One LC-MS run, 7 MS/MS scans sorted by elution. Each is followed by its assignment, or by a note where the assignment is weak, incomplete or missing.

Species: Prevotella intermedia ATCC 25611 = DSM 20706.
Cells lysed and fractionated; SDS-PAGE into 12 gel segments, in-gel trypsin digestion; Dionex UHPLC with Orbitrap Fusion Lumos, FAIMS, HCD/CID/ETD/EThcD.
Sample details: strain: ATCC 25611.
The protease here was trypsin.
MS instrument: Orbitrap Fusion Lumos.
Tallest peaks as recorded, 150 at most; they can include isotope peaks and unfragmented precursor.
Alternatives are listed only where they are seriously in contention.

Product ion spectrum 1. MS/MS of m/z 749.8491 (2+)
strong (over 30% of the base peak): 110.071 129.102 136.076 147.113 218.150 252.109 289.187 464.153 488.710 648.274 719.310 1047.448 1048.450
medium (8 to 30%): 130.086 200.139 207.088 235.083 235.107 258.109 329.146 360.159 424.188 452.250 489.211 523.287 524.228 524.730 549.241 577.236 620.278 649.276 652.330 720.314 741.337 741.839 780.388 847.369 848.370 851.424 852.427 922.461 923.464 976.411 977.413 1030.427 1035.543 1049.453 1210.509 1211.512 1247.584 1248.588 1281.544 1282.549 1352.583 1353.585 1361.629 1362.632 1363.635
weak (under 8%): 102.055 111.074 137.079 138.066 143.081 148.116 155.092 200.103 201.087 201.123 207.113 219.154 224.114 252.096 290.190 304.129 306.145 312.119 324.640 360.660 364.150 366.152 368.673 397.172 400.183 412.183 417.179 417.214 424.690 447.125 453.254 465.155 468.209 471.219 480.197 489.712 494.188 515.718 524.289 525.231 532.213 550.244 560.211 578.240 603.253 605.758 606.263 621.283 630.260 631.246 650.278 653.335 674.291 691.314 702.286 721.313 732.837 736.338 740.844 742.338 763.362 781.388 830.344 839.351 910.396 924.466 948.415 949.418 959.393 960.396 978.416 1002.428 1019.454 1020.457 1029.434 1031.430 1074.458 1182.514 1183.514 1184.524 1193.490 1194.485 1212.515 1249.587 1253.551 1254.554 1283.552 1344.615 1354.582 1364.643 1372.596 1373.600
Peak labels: no ion series assigned
Assignment: none found

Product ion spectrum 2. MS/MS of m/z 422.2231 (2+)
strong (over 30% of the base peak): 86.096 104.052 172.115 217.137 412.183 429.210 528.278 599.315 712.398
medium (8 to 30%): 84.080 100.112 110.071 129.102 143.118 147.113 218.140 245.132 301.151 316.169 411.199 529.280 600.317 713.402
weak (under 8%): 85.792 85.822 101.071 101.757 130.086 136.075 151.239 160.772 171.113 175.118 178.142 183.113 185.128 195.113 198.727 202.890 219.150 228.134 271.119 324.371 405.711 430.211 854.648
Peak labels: no ion series assigned
Assignment: unassigned

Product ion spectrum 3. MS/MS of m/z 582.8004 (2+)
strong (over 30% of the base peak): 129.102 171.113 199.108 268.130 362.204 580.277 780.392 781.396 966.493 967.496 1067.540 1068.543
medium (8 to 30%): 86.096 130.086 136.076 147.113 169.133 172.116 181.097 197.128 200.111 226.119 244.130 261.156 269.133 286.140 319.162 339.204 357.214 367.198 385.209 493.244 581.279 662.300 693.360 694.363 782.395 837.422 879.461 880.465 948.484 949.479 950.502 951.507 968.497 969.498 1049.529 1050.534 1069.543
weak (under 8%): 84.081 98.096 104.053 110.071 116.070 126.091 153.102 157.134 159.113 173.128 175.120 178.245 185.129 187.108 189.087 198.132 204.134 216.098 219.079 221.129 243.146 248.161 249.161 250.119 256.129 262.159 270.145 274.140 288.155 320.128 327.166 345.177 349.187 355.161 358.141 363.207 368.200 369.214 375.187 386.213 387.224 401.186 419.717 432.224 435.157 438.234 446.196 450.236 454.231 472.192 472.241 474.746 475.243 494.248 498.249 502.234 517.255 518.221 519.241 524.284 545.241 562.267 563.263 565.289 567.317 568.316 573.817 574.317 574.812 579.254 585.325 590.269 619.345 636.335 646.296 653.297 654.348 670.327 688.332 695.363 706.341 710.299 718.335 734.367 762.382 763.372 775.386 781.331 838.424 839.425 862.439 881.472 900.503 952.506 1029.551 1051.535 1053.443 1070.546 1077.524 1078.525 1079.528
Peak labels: no ion series assigned
Assignment: unidentified

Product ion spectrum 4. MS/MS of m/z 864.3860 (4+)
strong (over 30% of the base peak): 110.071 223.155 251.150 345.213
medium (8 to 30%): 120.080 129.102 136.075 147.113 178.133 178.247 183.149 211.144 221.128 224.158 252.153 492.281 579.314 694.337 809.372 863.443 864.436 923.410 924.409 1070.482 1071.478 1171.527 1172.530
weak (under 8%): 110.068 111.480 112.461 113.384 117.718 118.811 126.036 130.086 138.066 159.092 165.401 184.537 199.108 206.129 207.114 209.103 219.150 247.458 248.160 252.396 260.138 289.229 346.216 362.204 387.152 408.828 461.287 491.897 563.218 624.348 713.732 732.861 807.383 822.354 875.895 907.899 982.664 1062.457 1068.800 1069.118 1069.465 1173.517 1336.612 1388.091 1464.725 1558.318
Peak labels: no ion series assigned
Assignment: unassigned

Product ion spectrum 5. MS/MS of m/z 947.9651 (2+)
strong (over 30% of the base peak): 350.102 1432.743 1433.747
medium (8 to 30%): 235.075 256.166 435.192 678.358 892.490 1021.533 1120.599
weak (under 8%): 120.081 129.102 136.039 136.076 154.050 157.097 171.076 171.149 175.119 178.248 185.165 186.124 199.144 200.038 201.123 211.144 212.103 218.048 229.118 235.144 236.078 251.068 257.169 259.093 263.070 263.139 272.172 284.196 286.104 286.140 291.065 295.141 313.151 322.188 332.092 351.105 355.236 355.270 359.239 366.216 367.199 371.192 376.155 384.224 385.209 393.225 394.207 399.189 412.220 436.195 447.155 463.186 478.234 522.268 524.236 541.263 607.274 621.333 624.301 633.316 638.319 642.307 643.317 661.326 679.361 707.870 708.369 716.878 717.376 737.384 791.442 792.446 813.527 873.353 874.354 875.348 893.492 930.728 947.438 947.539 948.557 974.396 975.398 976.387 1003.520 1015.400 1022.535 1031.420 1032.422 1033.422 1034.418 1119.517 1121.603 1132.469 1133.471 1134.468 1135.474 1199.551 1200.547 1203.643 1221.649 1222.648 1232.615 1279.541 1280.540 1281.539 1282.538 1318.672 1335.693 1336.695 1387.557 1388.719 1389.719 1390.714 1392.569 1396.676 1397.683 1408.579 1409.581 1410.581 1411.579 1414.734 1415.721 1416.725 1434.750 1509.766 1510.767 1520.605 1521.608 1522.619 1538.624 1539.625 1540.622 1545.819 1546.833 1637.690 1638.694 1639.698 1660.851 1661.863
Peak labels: no ion series assigned
Assignment: no reliable match

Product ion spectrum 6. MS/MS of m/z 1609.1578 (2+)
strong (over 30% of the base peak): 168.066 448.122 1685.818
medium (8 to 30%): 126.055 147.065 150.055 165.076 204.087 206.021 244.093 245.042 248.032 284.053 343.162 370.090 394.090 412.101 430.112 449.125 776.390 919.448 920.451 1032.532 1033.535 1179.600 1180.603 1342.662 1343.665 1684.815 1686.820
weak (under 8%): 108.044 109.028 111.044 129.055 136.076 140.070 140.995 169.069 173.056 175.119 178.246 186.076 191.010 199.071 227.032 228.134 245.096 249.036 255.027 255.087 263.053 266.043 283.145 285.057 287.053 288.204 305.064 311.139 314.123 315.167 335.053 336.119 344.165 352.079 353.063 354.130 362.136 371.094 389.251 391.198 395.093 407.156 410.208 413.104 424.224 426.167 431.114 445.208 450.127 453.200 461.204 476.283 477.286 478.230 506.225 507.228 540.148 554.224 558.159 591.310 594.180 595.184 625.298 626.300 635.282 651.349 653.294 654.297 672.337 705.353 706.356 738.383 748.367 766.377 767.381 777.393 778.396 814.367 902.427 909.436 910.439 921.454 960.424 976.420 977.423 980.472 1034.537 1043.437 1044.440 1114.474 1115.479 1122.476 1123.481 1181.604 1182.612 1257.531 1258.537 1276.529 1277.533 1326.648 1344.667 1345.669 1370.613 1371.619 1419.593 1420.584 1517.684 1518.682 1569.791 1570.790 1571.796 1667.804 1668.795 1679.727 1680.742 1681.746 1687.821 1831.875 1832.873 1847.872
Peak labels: no ion series assigned
Assignment: unknown

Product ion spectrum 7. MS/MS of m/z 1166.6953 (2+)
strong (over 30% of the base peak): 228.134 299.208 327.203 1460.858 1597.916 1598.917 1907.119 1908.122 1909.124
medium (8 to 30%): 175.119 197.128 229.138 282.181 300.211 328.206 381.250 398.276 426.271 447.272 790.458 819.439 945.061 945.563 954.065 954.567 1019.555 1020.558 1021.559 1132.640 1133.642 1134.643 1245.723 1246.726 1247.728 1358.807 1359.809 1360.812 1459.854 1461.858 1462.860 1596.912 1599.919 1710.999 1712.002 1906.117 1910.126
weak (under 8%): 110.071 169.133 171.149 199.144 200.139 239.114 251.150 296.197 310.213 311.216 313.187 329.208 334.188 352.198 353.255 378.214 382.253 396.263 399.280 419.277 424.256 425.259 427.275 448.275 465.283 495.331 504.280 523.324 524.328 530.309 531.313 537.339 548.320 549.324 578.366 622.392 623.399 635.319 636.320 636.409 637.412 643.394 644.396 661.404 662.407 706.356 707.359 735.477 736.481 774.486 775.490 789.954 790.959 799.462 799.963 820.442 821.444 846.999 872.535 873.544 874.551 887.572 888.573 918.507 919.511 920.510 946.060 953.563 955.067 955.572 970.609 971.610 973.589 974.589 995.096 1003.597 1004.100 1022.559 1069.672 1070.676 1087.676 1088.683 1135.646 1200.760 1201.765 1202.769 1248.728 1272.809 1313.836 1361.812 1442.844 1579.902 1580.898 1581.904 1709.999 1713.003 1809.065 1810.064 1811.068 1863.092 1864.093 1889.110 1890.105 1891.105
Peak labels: no ion series assigned
Assignment: no reliable match
Some peaks fit a peptide that may have been co-isolated: GGIVVPVIHTLLLTVLAMSIER (2+, m/z 1166.20): y1 175.12, b3 228.13, b4 327.20, b5 426.27, y4 504.28, b6 523.32, b7 622.39, y5 635.32, y6 706.36, b8 735.48, y7 819.44, b9 872.54, y8 918.51, b10 973.59, y9 1019.56, y10 1132.64, y11 1245.72, y12 1358.81, y13 1459.85, y14 1596.91, y15 1710.00, y16 1809.07, y17 1906.12